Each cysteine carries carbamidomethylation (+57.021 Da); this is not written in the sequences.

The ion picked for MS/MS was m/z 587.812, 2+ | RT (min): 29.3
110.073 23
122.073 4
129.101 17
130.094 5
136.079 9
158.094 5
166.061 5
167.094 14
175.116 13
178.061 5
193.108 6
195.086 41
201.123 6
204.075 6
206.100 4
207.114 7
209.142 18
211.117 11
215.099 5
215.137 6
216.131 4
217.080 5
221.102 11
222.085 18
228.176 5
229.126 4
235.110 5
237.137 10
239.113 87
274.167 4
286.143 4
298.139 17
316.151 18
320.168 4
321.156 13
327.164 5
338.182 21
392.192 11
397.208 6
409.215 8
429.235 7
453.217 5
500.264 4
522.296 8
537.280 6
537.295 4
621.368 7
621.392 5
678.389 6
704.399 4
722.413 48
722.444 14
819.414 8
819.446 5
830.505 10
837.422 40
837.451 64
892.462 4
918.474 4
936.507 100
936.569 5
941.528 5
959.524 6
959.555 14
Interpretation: THVDTVLAYR
How sure: 99%
Other possibilities: none in contention
Elemental formula: C52H83N15O16 | Matched intensity: 60% | Cleavages seen: 9 of 9 | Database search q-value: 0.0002 | From protein: Intraflagellar transport protein 80 homolog (Ift80, Q8K057) | Location: 710-719 | Organism: Mus musculus | Precursor neutral mass: 1173.609 Da | Order not fixed by the main ion series: none
Ions assigned:
110.073 23 imm H
122.073 4 ?
129.101 17 ?
130.094 5 ?
136.079 9 ?
158.094 5 y1-NH3
166.061 5 ?
167.094 14 ?
175.116 13 y1
178.061 5 ?
193.108 6 ?
195.086 41 ?
201.123 6 int. TV
204.075 6 ?
206.100 4 ?
207.114 7 ?
209.142 18 ?
211.117 11 a2
215.099 5 int. VD
215.137 6 ?
216.131 4 ?
217.080 5 int. DT
221.102 11 b2-H2O
222.085 18 ?
228.176 5 ?
229.126 4 ?
235.110 5 ?
237.137 10 ?
239.113 87 b2
274.167 4 ?
286.143 4 ?
298.139 17 int. VDT-H2O
316.151 18 int. VDT
320.168 4 b3-H2O
321.156 13 y2-NH3
327.164 5 b6(2+)
338.182 21 b3
392.192 11 y3-NH3
397.208 6 ?
409.215 8 y3
429.235 7 int. DTVL
453.217 5 b4
500.264 4 ?
522.296 8 y4
537.280 6 ?
537.295 4 y9(2+)
621.368 7 y5
621.392 5 ?
678.389 6 ?
704.399 4 y6-H2O
722.413 48 y6
722.444 14 ?
819.414 8 ?
819.446 5 b8-H2O
830.505 10 ?
837.422 40 ?
837.451 64 b8
892.462 4 ?
918.474 4 ?
936.507 100 y8
936.569 5 ?
941.528 5 ?
959.524 6 ?
959.555 14 ?

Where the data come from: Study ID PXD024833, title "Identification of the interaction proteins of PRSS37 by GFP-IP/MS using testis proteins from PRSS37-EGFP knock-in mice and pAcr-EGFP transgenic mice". The specimen is from Mus musculus. Testis lysates immunoprecipitated with anti-GFP mAb magnetic beads; SDS elution, TCA precipitation, reduction/alkylation, trypsin digestion; nanoLC C18 90 min gradient on TripleTOF 5600, IDA mode. Experimental condition: material: testis; genotype: PRSS37-EGFP knock-in heterozygous; extract: anti-GFP immunoprecipitation. Digestion was done with trypsin. The instrument used was TripleTOF 5600.